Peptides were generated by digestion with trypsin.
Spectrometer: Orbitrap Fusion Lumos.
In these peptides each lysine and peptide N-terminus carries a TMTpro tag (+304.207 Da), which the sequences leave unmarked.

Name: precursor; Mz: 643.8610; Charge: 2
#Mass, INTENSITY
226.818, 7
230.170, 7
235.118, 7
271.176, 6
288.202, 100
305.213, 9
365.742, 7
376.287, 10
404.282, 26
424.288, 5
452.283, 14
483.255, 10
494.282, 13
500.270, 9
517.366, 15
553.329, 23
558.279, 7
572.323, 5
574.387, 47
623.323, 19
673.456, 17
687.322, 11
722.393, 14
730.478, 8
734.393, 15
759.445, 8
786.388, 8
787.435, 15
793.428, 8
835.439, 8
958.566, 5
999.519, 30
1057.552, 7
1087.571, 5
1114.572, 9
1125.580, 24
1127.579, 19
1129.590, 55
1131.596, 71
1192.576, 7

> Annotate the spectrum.
288.202 is y2 +LR | 734.393 is y6 | 835.439 is y7 +T | 452.283 is b1 +F | 553.329 is b2 +T | 787.435 is b4 +PH | 999.519 is b6 +PD | 271.176 is y2-NH3 | 483.255 is y4-NH3 | 424.288 is a1 | 759.445 is a4 | 305.213 is tag ion

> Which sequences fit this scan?
FTPHPDLR [strong]
Another precursor seems to contribute: VIGVGGGGGNAVEHM(+15.99)VR (3+), giving 517.366 is b2 | 558.279 is y4 | 574.387 is b3 | 673.456 is b4 | 687.322 is y5 | 730.478 is b5 | 786.388 is y6 | 958.566 is b9